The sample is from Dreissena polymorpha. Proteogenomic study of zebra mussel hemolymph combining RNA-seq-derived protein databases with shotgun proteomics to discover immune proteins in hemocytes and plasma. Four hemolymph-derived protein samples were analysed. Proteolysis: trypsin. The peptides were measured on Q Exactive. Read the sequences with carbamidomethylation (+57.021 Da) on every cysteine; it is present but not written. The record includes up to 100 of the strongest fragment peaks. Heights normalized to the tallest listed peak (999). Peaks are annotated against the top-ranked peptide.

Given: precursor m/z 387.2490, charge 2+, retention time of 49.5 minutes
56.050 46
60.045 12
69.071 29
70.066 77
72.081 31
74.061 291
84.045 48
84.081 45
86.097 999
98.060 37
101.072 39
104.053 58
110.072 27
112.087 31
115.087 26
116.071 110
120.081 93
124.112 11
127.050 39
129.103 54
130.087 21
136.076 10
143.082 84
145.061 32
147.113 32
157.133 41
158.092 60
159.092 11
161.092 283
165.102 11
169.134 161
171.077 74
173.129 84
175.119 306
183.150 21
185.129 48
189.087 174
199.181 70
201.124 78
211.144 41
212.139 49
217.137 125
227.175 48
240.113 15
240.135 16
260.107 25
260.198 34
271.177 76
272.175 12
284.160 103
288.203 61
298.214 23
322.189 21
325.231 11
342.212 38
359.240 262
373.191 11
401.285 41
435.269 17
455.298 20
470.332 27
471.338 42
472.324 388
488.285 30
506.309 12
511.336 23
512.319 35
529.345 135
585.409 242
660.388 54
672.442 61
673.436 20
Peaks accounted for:
  175.119 y1
  288.203 y2
  359.240 y3
  472.324 y4
  585.409 y5
  672.442 y6
  189.087 b2
  158.092 y1-17
  271.177 y2-17
  342.212 y3-17
  455.298 y4-17
  171.077 b2-18
  284.160 b3-18
  74.061 a1
  161.092 a2
  157.133 int. LA-28
  173.129 int. SL-28
  185.129 int. LA
  199.181 int. LL-28
  201.124 int. SL
  227.175 int. LL
  298.214 int. LLA
  60.045 immonium S
  86.097 immonium L/I
  112.087 immonium R-17
Putative IDs:
  TSLLAIR 0.99
Theoretical neutral mass: 772.4807 Da
Intensity explained: 66%
Backbone bonds with an ion: 6 of 6
From protein: Vitellogenin domain-containing protein (DPMN_085284, A0A9D3YGL5)
Protein positions: 483-489
Observed mass: 772.483 Da
Order not shown by the fragments: none